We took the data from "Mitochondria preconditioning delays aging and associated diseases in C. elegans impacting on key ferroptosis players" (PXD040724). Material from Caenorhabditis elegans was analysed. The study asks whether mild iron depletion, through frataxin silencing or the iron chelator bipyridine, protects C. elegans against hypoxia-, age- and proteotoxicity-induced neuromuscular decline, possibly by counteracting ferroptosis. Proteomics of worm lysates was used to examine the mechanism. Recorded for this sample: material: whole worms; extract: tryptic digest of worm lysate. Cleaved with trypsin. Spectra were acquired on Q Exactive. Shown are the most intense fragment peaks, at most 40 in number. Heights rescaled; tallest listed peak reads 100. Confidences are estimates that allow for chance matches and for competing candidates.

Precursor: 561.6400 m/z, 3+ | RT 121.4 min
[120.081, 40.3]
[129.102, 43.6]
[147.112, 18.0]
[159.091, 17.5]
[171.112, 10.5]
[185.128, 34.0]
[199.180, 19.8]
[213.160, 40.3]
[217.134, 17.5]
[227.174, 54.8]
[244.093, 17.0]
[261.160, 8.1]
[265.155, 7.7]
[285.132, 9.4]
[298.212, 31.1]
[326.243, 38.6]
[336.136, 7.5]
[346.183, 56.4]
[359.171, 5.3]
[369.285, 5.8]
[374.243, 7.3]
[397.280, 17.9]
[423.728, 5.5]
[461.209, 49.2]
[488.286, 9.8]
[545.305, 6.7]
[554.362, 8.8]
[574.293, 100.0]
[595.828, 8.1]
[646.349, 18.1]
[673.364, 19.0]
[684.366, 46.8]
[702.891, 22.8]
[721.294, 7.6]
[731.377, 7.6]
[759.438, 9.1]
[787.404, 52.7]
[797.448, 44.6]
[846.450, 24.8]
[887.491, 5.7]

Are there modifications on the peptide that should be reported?
No modification to report.

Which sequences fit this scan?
{"DQGKLAAIVNVIDGNR": 0.90}

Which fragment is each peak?
185.128 = int LA | 213.160 = int IV | 244.093 = b2 | 346.183 = y3 | 461.209 = y4 | 574.293 = y5 | 673.364 = y6 | 684.366 = b7 | 787.404 = y7 | 797.448 = b8

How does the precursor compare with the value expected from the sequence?
Using the theoretical m/z of 561.6443, one obtains an error of -7.7 ppm.

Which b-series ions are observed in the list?
b2, b7 and b8.

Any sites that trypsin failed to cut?
Cleavage was missed after K4, for a total of 1.

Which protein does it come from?
Large ribosomal subunit protein eL14 (rpl-14, Q9XVE9), residues 20 to 35.